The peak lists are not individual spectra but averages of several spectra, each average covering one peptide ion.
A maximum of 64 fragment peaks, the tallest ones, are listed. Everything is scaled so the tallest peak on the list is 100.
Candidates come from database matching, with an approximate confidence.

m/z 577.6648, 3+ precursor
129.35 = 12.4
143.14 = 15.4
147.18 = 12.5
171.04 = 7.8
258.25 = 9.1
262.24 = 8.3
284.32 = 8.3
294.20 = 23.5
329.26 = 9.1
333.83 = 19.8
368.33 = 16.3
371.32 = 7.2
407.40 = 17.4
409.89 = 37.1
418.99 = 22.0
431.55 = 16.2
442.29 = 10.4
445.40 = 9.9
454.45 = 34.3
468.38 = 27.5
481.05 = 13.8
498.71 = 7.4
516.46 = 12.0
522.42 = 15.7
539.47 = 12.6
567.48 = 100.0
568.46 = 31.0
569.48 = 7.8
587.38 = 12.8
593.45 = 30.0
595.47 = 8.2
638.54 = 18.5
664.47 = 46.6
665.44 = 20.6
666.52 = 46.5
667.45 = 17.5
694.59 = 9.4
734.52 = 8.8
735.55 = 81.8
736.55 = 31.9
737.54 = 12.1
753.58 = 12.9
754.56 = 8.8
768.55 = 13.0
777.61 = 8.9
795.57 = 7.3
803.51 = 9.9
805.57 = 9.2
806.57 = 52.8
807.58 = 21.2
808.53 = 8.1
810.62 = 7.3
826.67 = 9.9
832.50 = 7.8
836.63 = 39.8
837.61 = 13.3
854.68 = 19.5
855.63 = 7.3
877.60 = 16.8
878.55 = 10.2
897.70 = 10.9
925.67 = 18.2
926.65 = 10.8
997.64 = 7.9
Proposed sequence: RPTLVVSTAAAAADLFK
How sure: confident, 99%
Not ruled out: none in contention
Chemical formula: C78H131N21O23; Calculated monoisotopic mass: 1729.9727 Da
Interpreted peaks: b5 (567.48), y7 (735.55), y8 (806.57), y6 (664.47), b6 (666.52), b8-H2O (836.63), b9-H2O++ (454.45), y7 13C (736.55), b5 13C (568.46), y5 (593.45), b4 (468.38), y2 (294.20), b8-H2O++ (418.99), y8 13C (807.58), y6 13C (665.44), b6++ (333.83), b8 (854.68), a6 (638.54), b9 (925.67), b6 13C (667.45), y3 (407.40), y9 (877.60), y7++ or b7-H2O++ (368.33), y4 (522.42), y10-H2O++ (481.05), b8-H2O 13C (837.61), b7 (753.58), a5 (539.47), y1 (147.18), b9 13C (926.65), y9 13C (878.55), b5++ (284.32), b10++ (498.71), b8 13C (855.63)

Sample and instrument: Source species: Zea mays. The spectra were recorded with HCD fragmentation. Fragment tolerance: 0.5 m/z.